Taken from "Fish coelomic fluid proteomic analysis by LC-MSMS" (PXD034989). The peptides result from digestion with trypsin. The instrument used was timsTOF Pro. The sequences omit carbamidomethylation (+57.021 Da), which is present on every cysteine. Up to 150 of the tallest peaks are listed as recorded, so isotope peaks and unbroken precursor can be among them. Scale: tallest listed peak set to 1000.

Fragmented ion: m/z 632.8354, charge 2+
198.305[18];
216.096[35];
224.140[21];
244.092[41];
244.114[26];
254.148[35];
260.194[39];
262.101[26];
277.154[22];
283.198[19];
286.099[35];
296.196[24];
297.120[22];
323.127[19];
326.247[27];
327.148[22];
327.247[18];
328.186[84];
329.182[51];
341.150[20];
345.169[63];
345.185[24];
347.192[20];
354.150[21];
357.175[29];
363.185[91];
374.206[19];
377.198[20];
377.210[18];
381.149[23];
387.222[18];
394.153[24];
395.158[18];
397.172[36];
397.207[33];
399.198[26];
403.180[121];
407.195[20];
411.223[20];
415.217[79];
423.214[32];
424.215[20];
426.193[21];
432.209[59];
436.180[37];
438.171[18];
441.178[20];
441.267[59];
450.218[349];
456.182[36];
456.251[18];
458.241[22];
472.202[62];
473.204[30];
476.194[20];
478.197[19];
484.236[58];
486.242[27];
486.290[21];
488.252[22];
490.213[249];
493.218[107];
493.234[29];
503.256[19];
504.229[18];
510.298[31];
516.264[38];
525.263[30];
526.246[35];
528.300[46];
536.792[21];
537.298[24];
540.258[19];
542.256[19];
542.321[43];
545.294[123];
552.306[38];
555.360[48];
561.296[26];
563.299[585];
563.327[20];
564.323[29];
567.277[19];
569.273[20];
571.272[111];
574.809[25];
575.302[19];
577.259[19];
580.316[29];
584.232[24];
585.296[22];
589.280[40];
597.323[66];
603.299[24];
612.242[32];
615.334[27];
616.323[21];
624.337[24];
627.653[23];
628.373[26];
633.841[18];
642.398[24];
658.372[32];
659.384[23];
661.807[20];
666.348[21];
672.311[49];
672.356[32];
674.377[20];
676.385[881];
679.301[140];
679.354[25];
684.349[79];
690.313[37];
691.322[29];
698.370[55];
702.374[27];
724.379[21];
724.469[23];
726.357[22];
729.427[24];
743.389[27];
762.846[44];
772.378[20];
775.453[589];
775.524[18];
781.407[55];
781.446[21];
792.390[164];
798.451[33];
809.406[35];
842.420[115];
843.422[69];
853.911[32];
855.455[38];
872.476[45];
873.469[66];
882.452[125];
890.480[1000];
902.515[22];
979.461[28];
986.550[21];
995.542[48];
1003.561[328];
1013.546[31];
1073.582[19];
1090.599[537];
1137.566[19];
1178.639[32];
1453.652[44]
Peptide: SSSLDVLLSSEK 0.99
Modified residues: none | Molecular formula: C53H93N13O22 | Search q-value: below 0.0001
Ion assignments: 244.09 -> b3-18, 262.10 -> b3, 328.19 -> internal-LDV, 357.18 -> b4-18, 363.19 -> y3, 403.18 -> internal-SSLD, 415.22 -> internal-SLDV, 432.21 -> y4-18, 441.27 -> internal-LDVL, 450.22 -> y4, 472.20 -> b5-18, 473.20 -> b5-18 13C, 490.21 -> b5, 536.79 -> y10-18^2, 537.30 -> y10-18^2 13C, 545.29 -> y5-18, 563.30 -> y5, 571.27 -> b6-18, 580.32 -> y11-18^2, 589.28 -> b6, 658.37 -> y6-18, 676.39 -> y6, 684.35 -> b7-18, 702.37 -> b7, 775.45 -> y7, 872.48 -> y8-18, 890.48 -> y8, 986.55 -> y9-17, 1003.56 -> y9, 1073.58 -> y10-17, 1090.60 -> y10